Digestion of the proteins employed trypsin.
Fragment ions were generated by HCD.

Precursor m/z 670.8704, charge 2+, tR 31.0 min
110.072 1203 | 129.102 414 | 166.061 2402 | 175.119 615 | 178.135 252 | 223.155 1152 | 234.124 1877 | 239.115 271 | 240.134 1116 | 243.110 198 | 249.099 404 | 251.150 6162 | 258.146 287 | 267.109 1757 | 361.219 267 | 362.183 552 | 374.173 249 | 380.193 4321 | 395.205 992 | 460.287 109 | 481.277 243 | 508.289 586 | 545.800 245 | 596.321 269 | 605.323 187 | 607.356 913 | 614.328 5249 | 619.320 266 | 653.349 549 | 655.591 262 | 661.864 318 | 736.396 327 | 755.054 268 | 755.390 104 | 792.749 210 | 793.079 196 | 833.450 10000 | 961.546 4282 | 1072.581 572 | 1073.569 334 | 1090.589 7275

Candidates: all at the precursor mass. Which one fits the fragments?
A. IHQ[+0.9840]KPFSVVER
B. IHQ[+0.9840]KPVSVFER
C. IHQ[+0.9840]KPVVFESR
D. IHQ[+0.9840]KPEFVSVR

IHQ[+0.9840]KPEFVSVR, labeled D. Ion types: b and y; matched: 11 for A, 11 for B, 11 for C and 14 for D.

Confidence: near certain, 99%
Explained peaks:
* 175.119 = y1 +R
* 361.219 = y3 +SV
* 460.287 = y4 +V
* 607.356 = y5 +F
* 736.396 = y6 +E
* 833.450 = y7 +P
* 961.546 = y8 +K
* 481.277 = y8^2+
* 1090.589 = y9 +Q[+0.9840]
* 545.800 = y9^2+
* 614.328 = y10^2+ +H
* 251.150 = b2 +IH
* 380.193 = b3 +Q[+0.9840]
* 508.289 = b4 +K
* 1072.581 = y9-H2O
* 1073.569 = y9-NH3
* 605.323 = y10-H2O^2+
* 362.183 = b3-H2O
* 223.155 = a2
* 661.864 = prec-H2O^2+
* 239.115 = HQ[+0.9840]-CO internal
* 258.146 = Q[+0.9840]K internal
* 267.109 = HQ[+0.9840] internal
* 374.173 = PEF internal
* 395.205 = HQ[+0.9840]K internal
* 110.072 = imm H